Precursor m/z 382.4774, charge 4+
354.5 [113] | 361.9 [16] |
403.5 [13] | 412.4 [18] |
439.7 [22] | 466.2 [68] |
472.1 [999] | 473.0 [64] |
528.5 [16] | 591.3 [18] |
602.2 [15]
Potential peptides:
1. IPNFLHLTPPHIK [0.90]
Theoretical neutral mass: 1525.8769 Da | Mass error: +2.3 ppm | Share of listed intensity explained: 2% | Backbone bonds with an ion: 1 of 12 | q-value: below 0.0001 | Protein: Small ribosomal subunit protein mS35 mitochondrial conserved domain-containing protein (A0A8W8JKB5) | Position in protein: 125-137 | Protein's organism: Magallana gigas | Precursor neutral mass: 1525.880 Da
Marked peaks:
354.5 [113] <?> | 361.9 [16] <?> |
403.5 [13] <?> | 412.4 [18] <?> |
439.7 [22] <y11^3> | 466.2 [68] <?> |
472.1 [999] <?> | 473.0 [64] <?> |
528.5 [16] <?> | 591.3 [18] <?> |
602.2 [15] <?>

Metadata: The material is from Magallana gigas. Sample conditions: material: gill mitochondria; extract: phosphoprotein-enriched mitochondrial proteins. The enzyme used for digestion was trypsin. The fragment scans are low resolution (about ±0.5 m/z).